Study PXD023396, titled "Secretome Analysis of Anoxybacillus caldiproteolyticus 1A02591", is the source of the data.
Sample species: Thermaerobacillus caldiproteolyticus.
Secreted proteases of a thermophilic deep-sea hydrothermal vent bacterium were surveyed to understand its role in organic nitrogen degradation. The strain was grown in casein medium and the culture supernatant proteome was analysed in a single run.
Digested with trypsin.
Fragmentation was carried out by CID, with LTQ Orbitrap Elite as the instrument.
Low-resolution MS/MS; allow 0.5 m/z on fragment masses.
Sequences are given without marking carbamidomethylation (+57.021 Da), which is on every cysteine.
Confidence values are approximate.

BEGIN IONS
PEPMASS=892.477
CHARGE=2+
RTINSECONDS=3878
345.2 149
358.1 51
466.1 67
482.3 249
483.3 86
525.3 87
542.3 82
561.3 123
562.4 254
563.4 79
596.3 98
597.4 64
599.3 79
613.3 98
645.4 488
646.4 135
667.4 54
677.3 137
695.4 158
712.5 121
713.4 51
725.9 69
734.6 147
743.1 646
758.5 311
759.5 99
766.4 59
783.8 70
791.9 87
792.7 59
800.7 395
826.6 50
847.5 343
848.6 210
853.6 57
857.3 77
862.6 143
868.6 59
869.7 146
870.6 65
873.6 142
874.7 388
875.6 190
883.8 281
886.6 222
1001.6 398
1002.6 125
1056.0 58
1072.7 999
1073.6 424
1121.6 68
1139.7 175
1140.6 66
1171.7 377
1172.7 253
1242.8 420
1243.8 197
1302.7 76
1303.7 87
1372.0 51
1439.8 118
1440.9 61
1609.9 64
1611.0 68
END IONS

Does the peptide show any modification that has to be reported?
The answer is no.

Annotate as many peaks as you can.
y3 345.2, y4 482.3, y5 645.4, y6 758.5, y7 886.6, y8 1001.6, y9 1072.7, y10 1171.7, y11 1242.8, y13^2+ 743.1, y14^2+ 800.7, y15^2+ 857.3, b5 542.3, b6 613.3, b7 712.5, b11 1139.7, b12 1302.7, b13 1439.8, b15 1609.9, y7-H2O 868.6, y7-NH3 869.7, b5-NH3 525.3, b6-NH3 596.3, b7-NH3 695.4, b8-NH3 766.4, b11-H2O 1121.6, precursor-H2O^2+ 883.8, y4 isotope 483.3, y5 isotope 646.4, b7 isotope 713.4, y6 isotope 759.5, y8 isotope 1002.6, y9 isotope 1073.6, b11 isotope 1140.6, y10 isotope 1172.7, y11 isotope 1243.8, b13 isotope 1440.9, b15 isotope 1611.0

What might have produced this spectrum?
AIDNQAVADKLYHGLR, almost certain, 99%

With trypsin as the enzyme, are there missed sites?
1: after K10.

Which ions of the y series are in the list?
y3, y4, y5, y6, y7, y8, y9, y10, y11, y13, y14 and y15.